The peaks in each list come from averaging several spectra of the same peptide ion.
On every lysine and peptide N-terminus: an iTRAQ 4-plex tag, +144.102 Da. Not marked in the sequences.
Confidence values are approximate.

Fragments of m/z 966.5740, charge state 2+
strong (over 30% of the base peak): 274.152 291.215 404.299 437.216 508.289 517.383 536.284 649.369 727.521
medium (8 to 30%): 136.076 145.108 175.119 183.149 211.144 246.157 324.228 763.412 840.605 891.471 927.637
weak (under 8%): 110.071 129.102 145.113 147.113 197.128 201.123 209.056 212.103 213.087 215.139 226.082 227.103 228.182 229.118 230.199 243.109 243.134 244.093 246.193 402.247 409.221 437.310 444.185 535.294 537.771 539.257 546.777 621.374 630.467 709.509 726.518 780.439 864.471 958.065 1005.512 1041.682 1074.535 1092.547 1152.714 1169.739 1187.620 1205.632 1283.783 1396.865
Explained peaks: y1 +K (291.215) | y2 +L (404.299) | y3 +L (517.383) | y4 +L (630.467) | y5 +P (727.521) | y6 +L (840.605) | y7 +S (927.637) | y8 +N (1041.682) | y9 +Q (1169.739) | y10 +N (1283.783) | y11 +L (1396.865) | b1 +E (274.152) | b2 +Y (437.216) | b3 +V (536.284) | b4 +L (649.369) | b5 +N (763.412) | b6 +Q (891.471) | b7 +N (1005.512) | b8 +S (1092.547) | b9 +L (1205.632) | y9-NH3 (1152.714) | b8-H2O (1074.535) | b9-H2O (1187.620) | a1 (246.157) | a2 (409.221) | a3 (508.289) | a4 (621.374) | prec-NH3++ (958.065) | int(LP-CO) (183.149) | int(SL) (201.123) | int(LP) (211.144) | int(NQ) (243.109) | int(LPL) (324.228) | int(LPLL) (437.310) | int(NQNS) (444.185) | immonium Y (136.076) | whole tag (145.108)
Interpretation: EYVLNQNSLPLLLK, probability 99%
PTMs: only the fixed ones
Chemical formula: C84[13C]6H150N20[15N]2O24
Monoisotopic mass: 1931.1335 Da
Matched intensity: 87%
Residues whose order the peaks leave open: none

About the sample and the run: The sample was taken from Plasmodium falciparum. These are HCD spectra.